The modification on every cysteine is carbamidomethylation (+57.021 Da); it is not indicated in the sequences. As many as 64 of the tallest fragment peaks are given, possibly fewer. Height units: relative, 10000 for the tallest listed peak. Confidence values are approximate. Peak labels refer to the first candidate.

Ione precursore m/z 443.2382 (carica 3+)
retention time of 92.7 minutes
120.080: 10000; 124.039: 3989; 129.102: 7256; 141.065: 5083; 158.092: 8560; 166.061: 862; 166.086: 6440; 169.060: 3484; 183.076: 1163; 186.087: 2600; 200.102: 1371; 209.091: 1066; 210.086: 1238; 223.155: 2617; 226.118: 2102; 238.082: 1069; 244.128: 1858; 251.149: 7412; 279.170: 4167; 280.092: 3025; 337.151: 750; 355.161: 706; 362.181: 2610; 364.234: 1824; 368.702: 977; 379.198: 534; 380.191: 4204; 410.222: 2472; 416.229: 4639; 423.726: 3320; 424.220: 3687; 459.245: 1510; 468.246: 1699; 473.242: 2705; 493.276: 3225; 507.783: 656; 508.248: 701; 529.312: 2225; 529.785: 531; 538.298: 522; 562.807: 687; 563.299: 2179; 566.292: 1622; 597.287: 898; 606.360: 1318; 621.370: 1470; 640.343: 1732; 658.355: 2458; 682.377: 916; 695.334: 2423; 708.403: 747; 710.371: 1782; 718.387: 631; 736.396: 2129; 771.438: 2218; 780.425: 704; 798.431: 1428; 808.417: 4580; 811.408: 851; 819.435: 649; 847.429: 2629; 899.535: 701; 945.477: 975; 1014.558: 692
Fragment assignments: {"y1": 166.086, "y2": 279.170, "y3": 416.229, "y4": 529.312, "y5": 658.355, "y6": 771.438, "y7": 899.535, "y8": 1014.558, "y8^2": 507.783, "b2": 186.087, "y5-H2O": 640.343, "y9-H2O^2": 562.807, "y9-NH3^2": 563.299, "b2-NH3": 169.060, "a2": 158.092, "internal ELH-H2O": 362.181, "internal LHL": 364.234, "internal ELH": 380.191, "internal LELH": 493.276, "imm(F)": 120.080}
Call: NAQDKLELHLF (50%); alternatively NAQDKIELHLF (50%)
The I/L forms fit the peaks equally well.
Neutral mass: 1326.693 Da

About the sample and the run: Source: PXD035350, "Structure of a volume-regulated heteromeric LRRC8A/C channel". Organisms in this study: Homo sapiens and Mus musculus. Proteolytic enzyme: trypsin. Note that the instrument was Orbitrap Exploris 480.